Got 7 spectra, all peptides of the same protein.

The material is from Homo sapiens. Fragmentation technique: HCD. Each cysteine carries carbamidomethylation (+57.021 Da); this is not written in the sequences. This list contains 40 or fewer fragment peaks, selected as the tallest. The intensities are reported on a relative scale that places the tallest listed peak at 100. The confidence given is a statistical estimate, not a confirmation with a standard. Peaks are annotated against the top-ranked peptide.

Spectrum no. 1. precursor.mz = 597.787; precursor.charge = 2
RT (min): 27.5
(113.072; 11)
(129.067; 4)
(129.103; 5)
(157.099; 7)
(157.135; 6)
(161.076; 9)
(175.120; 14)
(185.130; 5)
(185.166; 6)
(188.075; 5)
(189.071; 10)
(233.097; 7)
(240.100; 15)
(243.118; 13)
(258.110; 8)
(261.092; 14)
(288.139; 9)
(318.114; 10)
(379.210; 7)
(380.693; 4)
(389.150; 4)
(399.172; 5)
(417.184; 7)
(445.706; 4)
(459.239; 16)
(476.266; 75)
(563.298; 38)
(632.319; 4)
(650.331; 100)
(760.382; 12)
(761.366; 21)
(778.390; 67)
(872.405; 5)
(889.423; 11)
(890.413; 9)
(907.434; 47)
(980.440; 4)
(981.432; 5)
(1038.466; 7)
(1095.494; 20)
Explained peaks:
| m/z | ion |
|---|---|
| 129.103 | a1 |
| 157.099 | b1 |
| 175.120 | y1 |
| 233.097 | internal ME-CO |
| 240.100 | internal EQ-H2O |
| 258.110 | internal EQ |
| 261.092 | internal ME |
| 288.139 | b2 |
| 379.210 | y3 |
| 380.693 | y7-H2O++ |
| 389.150 | internal MEQ |
| 399.172 | b3-H2O |
| 417.184 | b3 |
| 445.706 | y8-NH3++ |
| 459.239 | y4-NH3 |
| 476.266 | y4 |
| 563.298 | y5 |
| 632.319 | y6-H2O |
| 650.331 | y6 |
| 760.382 | y7-H2O |
| 761.366 | y7-NH3 |
| 778.390 | y7 |
| 889.423 | y8-H2O |
| 890.413 | y8-NH3 |
| 907.434 | y8 |
| 1038.466 | y9 |
First choice: [Carbamyl]-LMEQSSPGFR
Reliability: 99%

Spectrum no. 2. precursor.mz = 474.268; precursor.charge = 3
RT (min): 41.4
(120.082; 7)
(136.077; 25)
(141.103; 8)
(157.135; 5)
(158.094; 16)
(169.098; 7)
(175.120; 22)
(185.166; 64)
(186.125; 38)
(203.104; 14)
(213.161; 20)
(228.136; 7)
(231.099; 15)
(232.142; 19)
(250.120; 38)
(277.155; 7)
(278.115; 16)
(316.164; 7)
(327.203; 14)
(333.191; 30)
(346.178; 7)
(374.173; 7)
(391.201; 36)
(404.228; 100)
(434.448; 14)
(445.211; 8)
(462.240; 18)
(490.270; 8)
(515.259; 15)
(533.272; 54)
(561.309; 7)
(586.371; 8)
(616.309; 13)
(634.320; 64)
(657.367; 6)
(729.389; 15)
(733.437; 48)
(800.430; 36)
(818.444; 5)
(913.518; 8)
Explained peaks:
| m/z | ion |
|---|---|
| 136.077 | imm. Y |
| 158.094 | y1-NH3 |
| 175.120 | y1 |
| 185.166 | a2 |
| 203.104 | internal TE-CO |
| 213.161 | b2 |
| 228.136 | internal IN |
| 231.099 | internal TE |
| 232.142 | y2 |
| 250.120 | internal NY-CO |
| 277.155 | internal YL |
| 278.115 | internal NY |
| 316.164 | y3-NH3 |
| 327.203 | b3 |
| 333.191 | y3 |
| 391.201 | internal INY |
| 404.228 | y4 |
| 462.240 | internal NYLA |
| 490.270 | b4 |
| 515.259 | y5-H2O |
| 533.272 | y5 |
| 616.309 | y6-H2O |
| 634.320 | y6 |
| 657.367 | b6-NH3 |
| 729.389 | y7-H2O |
| 800.430 | y8-H2O |
| 818.444 | y8 |
| 913.518 | y9-H2O |
First choice: VINYLALTEATGR
Reliability: 99%

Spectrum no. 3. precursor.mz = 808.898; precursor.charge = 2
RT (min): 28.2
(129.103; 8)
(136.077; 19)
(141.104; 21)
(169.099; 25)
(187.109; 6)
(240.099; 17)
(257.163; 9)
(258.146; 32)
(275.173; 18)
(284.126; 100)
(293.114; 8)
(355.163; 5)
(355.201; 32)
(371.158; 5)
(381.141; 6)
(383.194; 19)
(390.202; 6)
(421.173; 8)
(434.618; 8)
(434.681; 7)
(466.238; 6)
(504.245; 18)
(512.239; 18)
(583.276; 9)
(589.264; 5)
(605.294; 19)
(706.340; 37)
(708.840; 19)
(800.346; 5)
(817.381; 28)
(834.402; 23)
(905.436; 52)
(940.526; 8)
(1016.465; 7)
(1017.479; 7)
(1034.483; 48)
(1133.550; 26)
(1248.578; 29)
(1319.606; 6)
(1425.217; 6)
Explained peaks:
| m/z | ion |
|---|---|
| 129.103 | y1-H2O |
| 141.104 | internal PA-CO |
| 169.099 | internal PA |
| 257.163 | y2-H2O |
| 258.146 | y2-NH3 |
| 275.173 | y2 |
| 284.126 | internal PAD |
| 371.158 | internal SPAD |
| 383.194 | internal PADV |
| 390.202 | y3 |
| 466.238 | b5-H2O |
| 504.245 | y4 |
| 512.239 | internal PADVE |
| 583.276 | internal PADVEA |
| 605.294 | y5 |
| 706.340 | y6 |
| 708.840 | y13++ |
| 817.381 | y7-NH3 |
| 834.402 | y7 |
| 905.436 | y8 |
| 1016.465 | y9-H2O |
| 1034.483 | y9 |
| 1133.550 | y10 |
| 1248.578 | y11 |
| 1319.606 | y12 |
First choice: LSPADVEAQTTNDQK
Reliability: 99%

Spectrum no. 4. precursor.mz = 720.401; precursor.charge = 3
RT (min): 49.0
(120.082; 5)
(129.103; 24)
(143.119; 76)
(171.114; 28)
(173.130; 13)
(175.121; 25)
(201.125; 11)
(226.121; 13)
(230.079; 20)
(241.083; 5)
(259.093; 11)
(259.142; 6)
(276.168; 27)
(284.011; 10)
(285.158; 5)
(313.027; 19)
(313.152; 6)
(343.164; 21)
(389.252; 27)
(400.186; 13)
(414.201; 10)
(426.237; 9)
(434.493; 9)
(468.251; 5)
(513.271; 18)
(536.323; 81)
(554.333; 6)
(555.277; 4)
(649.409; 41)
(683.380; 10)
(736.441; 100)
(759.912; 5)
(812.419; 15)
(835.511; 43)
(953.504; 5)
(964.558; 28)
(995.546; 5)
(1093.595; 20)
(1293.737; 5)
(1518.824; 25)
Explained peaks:
| m/z | ion |
|---|---|
| 120.082 | imm. F |
| 143.119 | a2 |
| 171.114 | b2 |
| 173.130 | internal SL-CO |
| 175.121 | y1 |
| 201.125 | internal SL |
| 226.121 | internal PQ |
| 230.079 | internal ND |
| 241.083 | internal EE-H2O |
| 259.093 | internal EE |
| 259.142 | y2-NH3 |
| 276.168 | y2 |
| 285.158 | b3 |
| 313.152 | internal PQS |
| 343.164 | internal NDL |
| 389.252 | y3 |
| 400.186 | b4 |
| 426.237 | internal PQSL |
| 468.251 | b9-H2O++ |
| 513.271 | b5 |
| 536.323 | y4 |
| 649.409 | y5 |
| 736.441 | y6 |
| 759.912 | y13++ |
| 835.511 | y7 |
| 953.504 | b9 |
| 964.558 | y8 |
| 1093.595 | y9 |
| 1518.824 | y13 |
First choice: AVNDLKPQSLEEVSLFLTR
Reliability: 99%

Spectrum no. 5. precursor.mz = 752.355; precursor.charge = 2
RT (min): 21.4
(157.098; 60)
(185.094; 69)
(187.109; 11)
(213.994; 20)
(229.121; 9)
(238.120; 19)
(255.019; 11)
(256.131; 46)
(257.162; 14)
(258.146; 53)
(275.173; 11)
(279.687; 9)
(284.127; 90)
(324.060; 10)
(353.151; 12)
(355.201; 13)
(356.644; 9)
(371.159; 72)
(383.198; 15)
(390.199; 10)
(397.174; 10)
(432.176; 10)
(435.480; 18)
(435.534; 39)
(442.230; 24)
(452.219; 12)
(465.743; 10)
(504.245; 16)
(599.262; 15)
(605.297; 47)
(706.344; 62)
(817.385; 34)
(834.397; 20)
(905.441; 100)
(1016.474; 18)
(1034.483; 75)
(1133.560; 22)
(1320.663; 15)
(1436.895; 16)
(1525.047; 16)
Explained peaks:
| m/z | ion |
|---|---|
| 157.098 | a2 |
| 185.094 | b2 |
| 229.121 | internal VE |
| 238.120 | b3-H2O |
| 256.131 | b3 |
| 257.162 | y2-H2O |
| 258.146 | y2-NH3 |
| 275.173 | y2 |
| 284.127 | internal PAD |
| 353.151 | b4-H2O |
| 371.159 | b4 |
| 383.198 | internal PADV |
| 390.199 | y3 |
| 432.176 | internal TTND |
| 452.219 | b5-H2O |
| 504.245 | y4 |
| 605.297 | y5 |
| 706.344 | y6 |
| 817.385 | y7-NH3 |
| 834.397 | y7 |
| 905.441 | y8 |
| 1016.474 | y9-H2O |
| 1034.483 | y9 |
| 1133.560 | y10 |
First choice: SPADVEAQTTNDQK
Reliability: 99%

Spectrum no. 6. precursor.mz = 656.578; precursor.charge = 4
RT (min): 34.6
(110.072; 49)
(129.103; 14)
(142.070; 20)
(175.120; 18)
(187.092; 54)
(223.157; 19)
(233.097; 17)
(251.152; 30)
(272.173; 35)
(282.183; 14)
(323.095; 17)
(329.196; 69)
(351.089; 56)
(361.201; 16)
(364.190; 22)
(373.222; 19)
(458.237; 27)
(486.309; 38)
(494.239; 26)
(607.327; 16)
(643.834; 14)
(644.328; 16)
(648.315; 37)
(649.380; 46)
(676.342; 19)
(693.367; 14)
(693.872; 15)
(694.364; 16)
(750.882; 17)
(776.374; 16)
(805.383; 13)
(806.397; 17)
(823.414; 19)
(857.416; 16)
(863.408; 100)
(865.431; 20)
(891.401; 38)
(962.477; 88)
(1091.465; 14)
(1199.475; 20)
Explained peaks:
| m/z | ion |
|---|---|
| 110.072 | imm. H |
| 175.120 | y1 |
| 223.157 | a2 |
| 251.152 | b2 |
| 272.173 | y2 |
| 361.201 | b3-H2O |
| 373.222 | y3 |
| 486.309 | y4 |
| 494.239 | b4 |
| 607.327 | b5 |
| 643.834 | y10++ |
| 676.342 | b6-H2O |
| 693.367 | y11++ |
| 693.872 | y11++ isotope |
| 694.364 | b6 |
| 750.882 | y12++ |
| 805.383 | b7-H2O |
| 806.397 | y13-NH3++ |
| 865.431 | y14++ |
First choice: HLQDLSEATQDVKEENHYLTPR
Reliability: 99%

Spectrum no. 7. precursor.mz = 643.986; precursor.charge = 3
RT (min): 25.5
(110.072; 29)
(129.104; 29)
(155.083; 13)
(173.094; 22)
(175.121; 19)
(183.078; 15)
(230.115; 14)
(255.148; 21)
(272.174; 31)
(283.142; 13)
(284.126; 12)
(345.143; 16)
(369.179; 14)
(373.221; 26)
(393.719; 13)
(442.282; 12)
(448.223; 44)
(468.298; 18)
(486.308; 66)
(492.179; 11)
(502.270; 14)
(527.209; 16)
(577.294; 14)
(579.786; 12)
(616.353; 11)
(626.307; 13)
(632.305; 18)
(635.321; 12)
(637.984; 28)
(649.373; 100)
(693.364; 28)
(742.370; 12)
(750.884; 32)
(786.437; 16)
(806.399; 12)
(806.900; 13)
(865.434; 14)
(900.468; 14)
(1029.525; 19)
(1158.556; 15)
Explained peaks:
| m/z | ion |
|---|---|
| 110.072 | imm. H |
| 173.094 | a2 |
| 175.121 | y1 |
| 183.078 | b2-H2O |
| 230.115 | internal TQ |
| 255.148 | y2-NH3 |
| 272.174 | y2 |
| 284.126 | b3-H2O |
| 345.143 | internal TQD |
| 373.221 | y3 |
| 393.719 | y6++ |
| 468.298 | y4-H2O |
| 486.308 | y4 |
| 527.209 | b5-H2O |
| 577.294 | y14+++ |
| 579.786 | y9++ |
| 635.321 | y10-NH3++ |
| 637.984 | precursor-H2O+++ |
| 649.373 | y5 |
| 693.364 | y11++ |
| 742.370 | y12-NH3++ |
| 750.884 | y12++ |
| 786.437 | y6 |
| 806.399 | y13-NH3++ |
| 806.900 | y13-NH3++ isotope |
| 865.434 | y14++ |
| 900.468 | y7 |
| 1029.525 | y8 |
| 1158.556 | y9 |
First choice: EATQDVKEENHYLTPR
Reliability: 99%

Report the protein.
Pleckstrin homology domain-containing family S member 1 (PLEKHS1, Q5SXH7).

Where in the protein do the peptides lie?
LMEQSSPGFR (180-189), HLQDLSEATQDVKEENHYLTPR (192-213), EATQDVKEENHYLTPR (198-213), LSPADVEAQTTNDQK (295-309), SPADVEAQTTNDQK (296-309), VINYLALTEATGR (330-342), AVNDLKPQSLEEVSLFLTR (366-384).

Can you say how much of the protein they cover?
In residues: 79 of 465, or 17%.